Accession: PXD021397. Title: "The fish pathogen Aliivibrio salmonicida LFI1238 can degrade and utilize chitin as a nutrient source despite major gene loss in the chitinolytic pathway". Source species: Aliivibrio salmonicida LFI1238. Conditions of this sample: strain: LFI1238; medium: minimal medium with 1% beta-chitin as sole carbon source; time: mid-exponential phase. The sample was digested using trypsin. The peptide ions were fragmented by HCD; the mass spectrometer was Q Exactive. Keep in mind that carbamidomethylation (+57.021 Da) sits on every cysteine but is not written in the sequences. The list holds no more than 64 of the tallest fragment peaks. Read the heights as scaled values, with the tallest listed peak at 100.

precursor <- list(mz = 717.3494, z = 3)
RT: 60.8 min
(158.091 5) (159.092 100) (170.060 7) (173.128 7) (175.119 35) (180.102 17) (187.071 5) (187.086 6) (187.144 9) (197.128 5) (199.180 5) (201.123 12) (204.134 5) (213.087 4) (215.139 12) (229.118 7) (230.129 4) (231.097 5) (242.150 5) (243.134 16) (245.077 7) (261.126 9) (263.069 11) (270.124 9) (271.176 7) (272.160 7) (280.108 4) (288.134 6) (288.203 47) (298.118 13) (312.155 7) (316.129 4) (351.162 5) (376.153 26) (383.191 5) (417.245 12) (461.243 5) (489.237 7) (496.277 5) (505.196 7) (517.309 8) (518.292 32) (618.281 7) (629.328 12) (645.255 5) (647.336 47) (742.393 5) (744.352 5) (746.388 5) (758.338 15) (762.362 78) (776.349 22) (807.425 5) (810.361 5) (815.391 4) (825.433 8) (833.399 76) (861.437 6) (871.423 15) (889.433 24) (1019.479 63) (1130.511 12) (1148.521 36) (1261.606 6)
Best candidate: LM(ox)DLETGLIEWADETEIR
Match confidence: 0.99
Modifications: oxidation on M2
Formula: C93H148N22O34S
Theoretical neutral mass: 2149.0249 Da
Cleavages seen: 15 of 17
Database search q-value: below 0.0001
Protein: Penicillin-binding protein activator LpoB (VSAL_I1298, B6EK33)
Residues: 169-186
Measured neutral mass: 2149.026 Da
Fragment assignments: 158.091 y1-NH3; 159.092 imm W; 175.119 y1; 187.071 int(AD); 197.128 b2-CH4SO; 201.123 int(DL-CO); 213.087 int(ET-H2O); 215.139 int(LE-CO); 229.118 int(DL); 231.097 int(ET); 243.134 int(LE); 245.077 int(DE); 261.126 b2; 263.069 int(M(ox)D); 271.176 y2-NH3; 272.160 int(TGL); 288.134 int(EW-CO); 288.203 y2; 298.118 int(EW-H2O); 312.155 b3-CH4SO; 316.129 int(EW); 376.153 b3; 417.245 y3; 461.243 a4; 489.237 b4; 505.196 int(M(ox)DLE); 518.292 y4; 618.281 b5; 629.328 y5-H2O; 647.336 y5; 744.352 y6-H2O; 758.338 b7-H2O; 762.362 y6; 776.349 b7; 815.391 y7-H2O; 825.433 b8-CH4SO; 833.399 y7; 861.437 a8; 871.423 b8-H2O; 889.433 b8; 1019.479 y8; 1130.511 y9-H2O; 1148.521 y9; 1261.606 y10